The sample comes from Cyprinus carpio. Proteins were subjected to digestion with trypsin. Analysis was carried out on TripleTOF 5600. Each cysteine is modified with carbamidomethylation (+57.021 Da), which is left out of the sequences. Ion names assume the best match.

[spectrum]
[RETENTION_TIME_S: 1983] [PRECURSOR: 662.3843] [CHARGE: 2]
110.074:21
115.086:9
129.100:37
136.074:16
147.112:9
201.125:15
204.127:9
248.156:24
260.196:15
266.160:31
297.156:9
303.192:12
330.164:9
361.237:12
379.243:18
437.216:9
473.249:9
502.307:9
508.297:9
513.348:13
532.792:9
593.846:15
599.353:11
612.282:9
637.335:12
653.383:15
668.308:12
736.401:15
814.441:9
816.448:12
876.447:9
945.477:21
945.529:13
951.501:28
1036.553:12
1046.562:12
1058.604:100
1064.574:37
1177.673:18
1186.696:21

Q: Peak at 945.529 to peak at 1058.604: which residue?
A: The step is 113.075; leucine or isoleucine (L/I) has residue mass 113.084 and matches it.

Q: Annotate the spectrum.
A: {"Imm-H": 110.074, "y(1)": 147.112, "internal-VT": 201.125, "y(2)": 260.196, "b(2)": 266.160, "internal-EVT": 330.164, "b(3)-18": 361.237, "b(3)": 379.243, "b(4)": 508.297, "b(9)(2+)": 532.792, "y(10)(2+)": 593.846, "b(5)": 637.335, "p-18(2+)": 653.383, "b(6)": 736.401, "y(8)": 945.529, "b(8)": 951.501, "b(9)-18": 1046.562, "y(9)": 1058.604, "b(9)": 1064.574, "b(10)": 1177.673, "y(10)": 1186.696}

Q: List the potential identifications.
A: HKLEEVTNIIK
Probability: 99%

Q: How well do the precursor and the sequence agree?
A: Error -1.3 ppm vs. calculated m/z 662.3852.

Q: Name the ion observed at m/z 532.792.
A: The signal at m/z 532.792 is annotated b(9)(2+): the first 9 residues (HKLEEVTNI), charge 2+.

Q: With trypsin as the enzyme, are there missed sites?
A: The chain stayed uncut after K2, which makes 1.